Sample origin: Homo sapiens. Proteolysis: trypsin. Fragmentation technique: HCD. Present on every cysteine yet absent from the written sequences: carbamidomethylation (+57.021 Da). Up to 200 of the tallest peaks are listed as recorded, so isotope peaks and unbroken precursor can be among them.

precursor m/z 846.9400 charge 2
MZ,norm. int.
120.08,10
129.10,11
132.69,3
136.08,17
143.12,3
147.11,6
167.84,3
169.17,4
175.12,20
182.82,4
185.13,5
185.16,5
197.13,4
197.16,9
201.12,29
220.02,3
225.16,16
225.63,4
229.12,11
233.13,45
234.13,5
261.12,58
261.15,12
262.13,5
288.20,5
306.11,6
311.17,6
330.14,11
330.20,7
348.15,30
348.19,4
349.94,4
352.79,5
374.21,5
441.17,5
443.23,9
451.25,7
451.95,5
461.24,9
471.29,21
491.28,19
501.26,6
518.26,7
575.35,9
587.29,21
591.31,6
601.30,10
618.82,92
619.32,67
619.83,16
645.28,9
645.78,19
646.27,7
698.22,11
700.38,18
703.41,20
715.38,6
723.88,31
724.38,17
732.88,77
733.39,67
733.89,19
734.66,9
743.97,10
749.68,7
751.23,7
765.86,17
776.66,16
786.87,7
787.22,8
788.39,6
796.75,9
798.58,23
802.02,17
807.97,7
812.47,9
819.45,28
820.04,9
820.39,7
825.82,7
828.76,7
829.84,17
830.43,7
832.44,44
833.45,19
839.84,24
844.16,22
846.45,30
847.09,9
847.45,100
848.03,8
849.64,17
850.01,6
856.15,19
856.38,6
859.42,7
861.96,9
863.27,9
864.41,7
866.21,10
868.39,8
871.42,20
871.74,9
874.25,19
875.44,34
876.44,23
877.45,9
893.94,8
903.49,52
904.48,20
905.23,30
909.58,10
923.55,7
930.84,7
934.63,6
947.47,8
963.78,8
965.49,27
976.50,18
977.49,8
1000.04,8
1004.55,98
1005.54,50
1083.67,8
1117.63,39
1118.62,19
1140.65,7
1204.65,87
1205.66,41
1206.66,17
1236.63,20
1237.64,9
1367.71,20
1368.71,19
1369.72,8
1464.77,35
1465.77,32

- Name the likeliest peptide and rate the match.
  #1 VEPYSLTAQ(deam)QSSLIR	0.98

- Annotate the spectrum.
  1004.55 y9, 1204.65 y11, 732.88 y13++, 733.39 y13++ isotope, 903.49 y8, 1005.54 y9 isotope, 832.44 y7, 1205.66 y11 isotope, 1117.63 y10, 1464.77 y13, 1465.77 y13 isotope, 723.88 y13-H2O++, 348.15 int(PYS), 201.12 a2, 471.29 y4-NH3, 703.41 y6, 175.12 y1, 1367.71 y12, 833.45 y7 isotope, 1368.71 y12 isotope, 733.89 y13++ 2nd isotope, 724.38 y13-NH3++, 1206.66 y11 2nd isotope, 136.08 imm(Y), 229.12 b2, 330.14 int(PYS-H2O), 575.35 y5, 461.24 int(PYSL), 1369.72 y12 2nd isotope, 788.39 y14-H2O++, 288.20 y2

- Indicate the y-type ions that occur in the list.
  y1, y2, y5, y6, y7, y8, y9, y10, y11, y12 and y13.

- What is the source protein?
  E3 ubiquitin-protein ligase UHRF1 (UHRF1, Q96T88), residues 671 to 685.

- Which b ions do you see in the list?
  b2.